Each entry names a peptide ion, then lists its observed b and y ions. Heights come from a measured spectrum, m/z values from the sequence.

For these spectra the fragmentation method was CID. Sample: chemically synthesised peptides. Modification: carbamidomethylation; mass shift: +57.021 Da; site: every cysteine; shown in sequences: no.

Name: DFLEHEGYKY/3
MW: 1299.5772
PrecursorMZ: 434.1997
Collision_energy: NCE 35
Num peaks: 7
263.103 13 b2
330.155 3 y5^2
376.187 2 b3
398.685 3 y6^2
463.206 17 y7^2
519.748 100 y8^2
560.259 2 b9^2

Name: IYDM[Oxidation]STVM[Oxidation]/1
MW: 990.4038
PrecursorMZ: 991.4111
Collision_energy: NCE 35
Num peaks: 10
366.169 2 y3
392.182 2 b3
453.201 4 y4
539.217 16 b4
600.237 8 y5
626.249 6 b5
715.264 18 y6
727.297 19 b6
826.365 100 b7
878.327 2 y7

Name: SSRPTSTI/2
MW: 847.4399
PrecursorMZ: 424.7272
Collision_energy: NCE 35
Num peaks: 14
132.102 18 y1
175.071 6 b2
214.616 2 b4^2
233.150 21 y2
320.182 6 y3
331.172 39 b3
337.695 4 y6^2
359.180 54 b7^2
381.211 3 y7^2
518.282 40 y5
529.273 17 b5
616.305 29 b6
674.383 10 y6
717.353 100 b7

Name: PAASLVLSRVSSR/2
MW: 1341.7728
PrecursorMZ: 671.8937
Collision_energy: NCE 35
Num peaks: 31
240.134 50 b3
262.151 12 y2
327.166 40 b4
346.196 10 y6^2
349.183 40 y3
402.738 12 y7^2
440.250 81 b5
448.251 76 y4
452.272 24 y8^2
497.806 26 b10^2
508.814 33 y9^2
539.319 98 b6
541.322 45 b11^2
552.330 33 y10^2
584.838 24 b12^2
587.849 100 y11^2
604.353 31 y5
623.367 76 y12^2
652.403 38 b7
691.385 19 y6
739.435 19 b8
804.469 36 y7
895.536 52 b9
903.537 29 y8
994.604 36 b10
1016.621 12 y9
1081.636 48 b11
1103.653 10 y10
1168.668 83 b12
1174.690 5 y11
1245.727 5 y12

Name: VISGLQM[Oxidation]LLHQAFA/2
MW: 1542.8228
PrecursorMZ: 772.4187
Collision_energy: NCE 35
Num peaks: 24
237.123 3 y2
436.219 2 y4
470.297 1 b5
554.813 2 b10^2
573.278 10 y5
598.356 10 b6
618.842 18 b11^2
622.826 2 y11^2
654.361 100 b12^2
666.342 7 y12^2
686.362 4 y6
722.884 2 y13^2
727.895 64 b13^2
745.391 3 b7
799.446 2 y7
858.475 3 b8
946.482 2 y8
971.559 12 b9
1074.540 2 y9
1108.618 5 b10
1236.677 1 b11
1244.646 2 y11
1307.714 22 b12
1331.678 2 y12

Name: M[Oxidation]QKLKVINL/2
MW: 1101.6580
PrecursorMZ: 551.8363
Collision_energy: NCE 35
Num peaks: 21
246.145 19 y2
259.144 5 b4^2
276.101 8 b2
323.191 1 b5^2
350.242 1 y6^2
359.229 9 y3
404.196 3 b3
414.289 2 y7^2
429.267 12 b7^2
458.297 4 y4
478.319 77 y8^2
486.289 100 b8^2
517.280 9 b4
586.392 8 y5
645.375 7 b5
699.476 17 y6
744.444 14 b6
827.571 15 y7
857.528 36 b7
955.630 4 y8
971.571 1 b8

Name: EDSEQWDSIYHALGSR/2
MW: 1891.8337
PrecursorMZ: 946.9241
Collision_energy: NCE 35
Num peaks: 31
319.172 21 y3
332.109 5 b3
432.257 21 y4
458.754 5 y8^2
461.151 8 b4
502.270 3 y9^2
503.294 55 y5
589.210 13 b5
640.353 92 y6
695.781 5 b11^2
716.852 8 y12^2
731.299 8 b12^2
775.289 29 b6
781.373 8 y13^2
787.842 5 b13^2
803.416 100 y7
816.352 50 b14^2
824.889 26 y14^2
859.868 18 b15^2
882.403 29 y15^2
890.316 29 b7
916.500 55 y8
1003.532 82 y9
1090.432 5 b9
1118.559 47 y10
1253.496 8 b10
1304.638 32 y11
1390.555 18 b11
1432.697 5 y12
1461.592 11 b12
1574.676 5 b13

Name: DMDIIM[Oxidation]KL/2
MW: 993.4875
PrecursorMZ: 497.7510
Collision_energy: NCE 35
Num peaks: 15
247.075 14 b2
260.197 22 y2
260.662 2 y4^2
362.102 19 b3
374.717 1 y6^2
407.232 18 y3
432.204 30 b7^2
440.238 8 y7^2
475.186 100 b4
520.316 38 y4
588.270 8 b5
633.400 12 y5
735.305 16 b6
748.427 58 y6
863.400 17 b7

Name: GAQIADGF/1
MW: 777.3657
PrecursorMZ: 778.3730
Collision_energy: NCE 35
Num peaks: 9
257.124 11 b3
338.135 1 y3
370.208 22 b4
409.172 3 y4
441.246 44 b5
522.256 18 y5
556.273 54 b6
613.294 100 b7
650.314 19 y6

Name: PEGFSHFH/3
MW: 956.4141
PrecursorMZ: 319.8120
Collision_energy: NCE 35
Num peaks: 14
156.077 35 y1
220.606 41 y3^2
227.103 28 b2
264.122 24 y4^2
284.124 13 b3
303.145 59 y2
328.145 17 b6^2
337.656 13 y5^2
366.167 100 y6^2
401.680 9 b7^2
431.193 57 b4
440.204 28 y3
518.225 4 b5
527.236 24 y4

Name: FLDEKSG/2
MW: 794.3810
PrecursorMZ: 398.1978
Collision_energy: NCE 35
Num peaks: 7
261.160 42 b2
291.166 2 y3
376.187 6 b3
420.209 7 y4
535.236 100 y5
633.324 2 b5
648.320 8 y6

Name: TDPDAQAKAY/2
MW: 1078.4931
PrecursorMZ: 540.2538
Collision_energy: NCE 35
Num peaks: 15
182.081 11 y1
217.082 6 b2
253.118 3 y2
381.213 2 y3
432.217 100 y8^2
449.717 23 b9^2
452.250 2 y4
500.199 2 b5
580.309 1 y5
628.257 2 b6
651.346 2 y6
699.294 2 b7
827.389 4 b8
863.426 21 y8
898.427 15 b9

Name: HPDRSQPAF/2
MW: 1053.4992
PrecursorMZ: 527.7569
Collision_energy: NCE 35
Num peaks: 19
166.086 21 y1
235.119 32 b2
237.123 3 y2
253.627 6 b4^2
334.176 26 y3
350.146 3 b3
361.172 6 b6^2
409.699 21 b7^2
410.701 3 y7^2
445.217 100 b8^2
459.227 82 y8^2
462.235 9 y4
506.247 29 b4
593.279 3 b5
705.368 12 y6
721.338 29 b6
820.395 32 y7
889.427 12 b8
917.448 68 y8

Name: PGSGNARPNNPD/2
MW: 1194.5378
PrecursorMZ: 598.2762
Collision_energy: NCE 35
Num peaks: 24
231.098 63 y2
242.114 3 b3
299.135 2 b4
320.662 3 b7^2
345.140 7 y3
413.178 4 b5
426.210 5 b9^2
449.212 5 y8^2
459.183 2 y4
483.231 66 b10^2
484.215 22 b6
521.239 7 y10^2
531.757 45 b11^2
549.750 5 y11^2
556.236 41 y5
640.316 53 b7
712.337 21 y6
783.374 17 y7
851.412 19 b9
897.417 12 y8
954.439 12 y9
965.455 100 b10
1041.471 17 y10
1098.492 11 y11